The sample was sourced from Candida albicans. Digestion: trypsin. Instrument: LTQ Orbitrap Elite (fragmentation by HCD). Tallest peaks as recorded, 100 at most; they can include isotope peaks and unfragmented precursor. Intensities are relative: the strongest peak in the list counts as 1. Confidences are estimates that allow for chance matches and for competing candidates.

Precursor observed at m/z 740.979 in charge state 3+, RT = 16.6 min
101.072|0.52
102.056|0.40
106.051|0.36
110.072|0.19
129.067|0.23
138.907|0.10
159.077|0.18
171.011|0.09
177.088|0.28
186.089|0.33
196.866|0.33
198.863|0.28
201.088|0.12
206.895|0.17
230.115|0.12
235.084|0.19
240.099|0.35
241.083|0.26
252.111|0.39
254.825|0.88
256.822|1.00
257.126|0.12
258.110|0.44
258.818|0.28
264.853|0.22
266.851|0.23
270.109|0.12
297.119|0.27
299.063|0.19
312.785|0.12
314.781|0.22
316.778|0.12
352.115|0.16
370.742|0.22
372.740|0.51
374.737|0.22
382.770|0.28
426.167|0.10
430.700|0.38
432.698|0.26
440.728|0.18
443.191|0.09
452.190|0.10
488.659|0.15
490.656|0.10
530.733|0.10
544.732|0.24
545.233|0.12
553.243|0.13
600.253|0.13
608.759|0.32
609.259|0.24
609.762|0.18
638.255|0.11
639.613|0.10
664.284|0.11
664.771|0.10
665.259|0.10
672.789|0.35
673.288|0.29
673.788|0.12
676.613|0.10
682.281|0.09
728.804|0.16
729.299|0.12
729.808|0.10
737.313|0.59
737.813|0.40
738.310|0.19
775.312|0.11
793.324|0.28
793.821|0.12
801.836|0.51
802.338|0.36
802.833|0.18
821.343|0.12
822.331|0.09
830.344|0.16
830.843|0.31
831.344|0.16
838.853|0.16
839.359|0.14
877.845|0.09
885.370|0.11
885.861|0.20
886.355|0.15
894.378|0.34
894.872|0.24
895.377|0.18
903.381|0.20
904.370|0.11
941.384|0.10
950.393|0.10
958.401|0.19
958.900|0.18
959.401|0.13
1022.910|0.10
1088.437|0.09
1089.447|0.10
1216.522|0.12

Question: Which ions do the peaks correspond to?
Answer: Imm-Q (101.072), Imm-E (102.056), y1 (106.051), Imm-H (110.072), y2-H2O (159.077), y2 (177.088), b2-NH3 (235.084), b2 (252.111), b7-H2O^2 (443.191), b7^2 (452.190), b9^2 (544.732), b9^2 isotope (545.233), b10-NH3^2 (600.253), b10^2 (608.759), b10^2 isotope (609.259), b10^2 2nd isotope (609.762), b5 (638.255), b11-NH3^2 (664.284), b11^2 (672.789), b11^2 isotope (673.288), b11^2 2nd isotope (673.788), b12-NH3^2 (728.804), b12-NH3^2 isotope (729.299), b12-NH3^2 2nd isotope (729.808), b12^2 (737.313), b12^2 isotope (737.813), b12^2 2nd isotope (738.310), b6 (775.312), b13-NH3^2 (793.324), b13-NH3^2 isotope (793.821), b13^2 (801.836), b13^2 isotope (802.338), b13^2 2nd isotope (802.833), b14-H2O^2 (821.343), b14^2 (830.344), b14^2 isotope (830.843), b14^2 2nd isotope (831.344), b7-H2O (885.370), b15-NH3^2 (885.861), b15-NH3^2 isotope (886.355), b15^2 (894.378), b15^2 isotope (894.872), b15^2 2nd isotope (895.377), b7 (903.381), b16^2 (958.401), b16^2 isotope (958.900), b16^2 2nd isotope (959.401), b17^2 (1022.910), b9 (1088.437), b9 isotope (1089.447), b10 (1216.522)

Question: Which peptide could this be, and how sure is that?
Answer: NHEQEHQGQQQEEGQQEAS
Reliability: confident, 99%

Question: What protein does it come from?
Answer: Fth2p (FTH2, A0A1D8PRX4), residues 493 to 511.

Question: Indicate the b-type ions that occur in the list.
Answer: b2, b5, b6, b7, b9, b10, b11, b12, b13, b14, b15, b16 and b17.

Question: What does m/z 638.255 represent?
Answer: The ion b5 gives the peak at m/z 638.255; it corresponds to the first 5 residues (NHEQE), charge 1+.

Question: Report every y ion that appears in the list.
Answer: y1 and y2.